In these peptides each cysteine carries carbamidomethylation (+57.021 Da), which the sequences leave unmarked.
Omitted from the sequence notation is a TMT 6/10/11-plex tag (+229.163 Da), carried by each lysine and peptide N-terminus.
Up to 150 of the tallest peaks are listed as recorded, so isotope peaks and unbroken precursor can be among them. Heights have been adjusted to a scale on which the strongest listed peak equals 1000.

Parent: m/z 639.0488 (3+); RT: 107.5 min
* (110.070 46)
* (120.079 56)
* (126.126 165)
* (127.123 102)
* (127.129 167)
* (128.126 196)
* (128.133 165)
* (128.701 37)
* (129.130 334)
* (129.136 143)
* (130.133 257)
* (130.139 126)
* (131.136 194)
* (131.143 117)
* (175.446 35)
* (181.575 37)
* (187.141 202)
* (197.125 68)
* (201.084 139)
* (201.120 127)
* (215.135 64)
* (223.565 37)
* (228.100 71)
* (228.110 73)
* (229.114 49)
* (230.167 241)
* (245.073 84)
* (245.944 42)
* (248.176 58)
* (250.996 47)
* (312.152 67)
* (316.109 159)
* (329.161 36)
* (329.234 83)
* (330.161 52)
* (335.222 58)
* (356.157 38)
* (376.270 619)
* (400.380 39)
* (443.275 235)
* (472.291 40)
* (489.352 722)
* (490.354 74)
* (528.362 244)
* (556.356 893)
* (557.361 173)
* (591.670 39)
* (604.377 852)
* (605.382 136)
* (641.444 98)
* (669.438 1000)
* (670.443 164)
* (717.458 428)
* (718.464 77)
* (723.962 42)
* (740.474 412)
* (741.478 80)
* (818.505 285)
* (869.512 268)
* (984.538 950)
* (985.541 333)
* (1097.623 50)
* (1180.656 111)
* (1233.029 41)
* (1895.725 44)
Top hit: VGGILAEDLTLDLK (confident)
Molecular formula: C81[13C]8H153N17[15N]2O26
Calculated monoisotopic mass: 1914.1443 Da
Share of listed intensity explained: 93%
Cleavages seen: 12 of 13
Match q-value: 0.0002
Taxon: Mus musculus
Residues the ladder does not order: none
Peak labels:
ion	m/z
y1	376.270
y2	489.352
y3	604.377
y4	717.458
y5	818.505
b1	329.234
b3	443.275
b4	556.356
b5	669.438
b6	740.474
b7	869.512
b8	984.538
b9	1097.623
b10-H2O	1180.656
a4	528.362
a5	641.444
internal LT-CO	187.141
internal LT-H2O	197.125
internal AE	201.084
internal DL-CO	201.120
internal LT	215.135
internal DL	229.114
internal ED	245.073
internal DLT-H2O	312.152
internal AED	316.109
internal DLT	330.161
tag ion	230.167
reporter ion	126.126
reporter ion	127.123
reporter ion	127.129
reporter ion	128.126
reporter ion	128.133
reporter ion	129.130
reporter ion	129.136
reporter ion	130.133
reporter ion	130.139
reporter ion	131.136
reporter ion	131.143
y2 iso1	490.354
b4 iso1	557.361
y3 iso1	605.382
b5 iso1	670.443
y4 iso1	718.464
b6 iso1	741.478
b8 iso1	985.541

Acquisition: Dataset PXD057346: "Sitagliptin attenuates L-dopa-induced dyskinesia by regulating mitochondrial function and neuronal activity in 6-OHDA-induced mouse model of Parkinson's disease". The sample was prepared from Mus musculus. Recorded for this sample: run type: fraction series; material: striatum; mixed conditions: vehicle + L-dopa and sitagliptin + L-dopa; fraction: fraction 05. Proteolytic enzyme: trypsin. Setup: Orbitrap Exploris 240, HCD.